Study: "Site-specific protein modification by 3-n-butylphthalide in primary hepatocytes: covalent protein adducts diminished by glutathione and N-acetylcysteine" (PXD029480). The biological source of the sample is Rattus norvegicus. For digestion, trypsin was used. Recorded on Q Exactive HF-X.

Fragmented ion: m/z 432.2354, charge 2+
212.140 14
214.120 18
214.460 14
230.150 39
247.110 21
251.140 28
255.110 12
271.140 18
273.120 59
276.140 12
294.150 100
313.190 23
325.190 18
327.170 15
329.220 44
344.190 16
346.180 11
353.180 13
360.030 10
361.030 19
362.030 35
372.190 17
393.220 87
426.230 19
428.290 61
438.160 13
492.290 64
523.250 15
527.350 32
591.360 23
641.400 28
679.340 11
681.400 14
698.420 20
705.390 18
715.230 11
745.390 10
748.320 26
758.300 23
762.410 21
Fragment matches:
294.150: y_2 +M[Oxidation]K
393.220: y_3 +V
492.290: y_4 +V
591.360: y_5 +V
705.390: y_6 +N
762.410: y_7 +G
273.120: b_3 +TGN
372.190: b_4 +V
230.150: y_2-CH4SO
276.140: y_2-H2O
329.220: y_3-CH4SO
428.290: y_4-CH4SO
641.400: y_6-CH4SO
698.420: y_7-CH4SO
745.390: y_7-NH3
255.110: b_3-H2O
271.140: internal GNV
313.190: internal NVV
346.180: internal VVM[Oxidation]
Rank 1: TGNVVVM[Oxidation]K (99%)
Chemical formula: C36H66N10O12S | Calculated mass: 862.4582 Da | Precursor error: -2.3 ppm | Cleavages seen: 6 of 7 | Protein: Aldehyde dehydrogenase, mitochondrial (Aldh2, P11884) | Position in protein: 204-211 | Specificity: one end was not made by the enzyme | Order not fixed by the main ion series: M7-K8